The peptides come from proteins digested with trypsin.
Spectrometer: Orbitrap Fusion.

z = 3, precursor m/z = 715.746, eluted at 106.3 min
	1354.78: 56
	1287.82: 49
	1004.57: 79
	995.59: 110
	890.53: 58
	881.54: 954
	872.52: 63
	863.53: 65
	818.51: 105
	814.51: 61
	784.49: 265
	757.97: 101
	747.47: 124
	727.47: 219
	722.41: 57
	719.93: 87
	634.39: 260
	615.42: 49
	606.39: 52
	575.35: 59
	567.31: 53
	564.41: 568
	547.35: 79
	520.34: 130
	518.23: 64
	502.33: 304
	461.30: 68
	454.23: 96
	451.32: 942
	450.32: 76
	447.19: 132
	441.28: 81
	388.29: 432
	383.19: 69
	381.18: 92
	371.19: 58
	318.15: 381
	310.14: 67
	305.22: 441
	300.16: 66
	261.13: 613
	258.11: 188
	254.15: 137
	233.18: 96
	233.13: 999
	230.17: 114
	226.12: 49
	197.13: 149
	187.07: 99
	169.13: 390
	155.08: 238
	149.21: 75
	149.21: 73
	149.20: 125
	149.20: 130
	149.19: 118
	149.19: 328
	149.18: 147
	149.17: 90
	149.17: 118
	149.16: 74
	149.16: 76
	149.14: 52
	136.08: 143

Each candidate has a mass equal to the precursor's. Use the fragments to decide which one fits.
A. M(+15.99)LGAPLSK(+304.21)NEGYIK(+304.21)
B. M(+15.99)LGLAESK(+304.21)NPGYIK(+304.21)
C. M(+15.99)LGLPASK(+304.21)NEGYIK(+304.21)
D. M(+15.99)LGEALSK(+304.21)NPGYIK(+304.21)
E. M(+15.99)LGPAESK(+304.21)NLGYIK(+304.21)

D; M(+15.99)LGEALSK(+304.21)NPGYIK(+304.21).

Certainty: 0.99
Explained peaks:
| m/z | ion |
|---|---|
| 136.08 | Imm-Y |
| 155.08 | int. PG |
| 187.07 | int. GE |
| 197.13 | b2-CH4SO+ |
| 233.13 | a2+ |
| 254.15 | b3-CH4SO+ |
| 258.11 | int. GEA |
| 261.13 | b2+ |
| 300.16 | int. LGE |
| 305.22 | cleaved tag |
| 318.15 | b3+ |
| 371.19 | int. LGEA |
| 383.19 | b4-CH4SO+ |
| 441.28 | y5++ |
| 447.19 | b4+ |
| 451.32 | y1+ |
| 454.23 | b5-CH4SO+ |
| 502.33 | int. SK(+304.21)-H2O |
| 518.23 | b5+ |
| 520.34 | int. SK(+304.21) |
| 547.35 | int. K(+304.21)N |
| 564.41 | y2+ |
| 567.31 | b8-NH3++ |
| 634.39 | int. SK(+304.21)N |
| 727.47 | y3+ |
| 747.47 | int. LSK(+304.21)N |
| 757.97 | y8++ |
| 784.49 | y4+ |
| 814.51 | y9++ |
| 881.54 | y5+ |
| 995.59 | y6+ |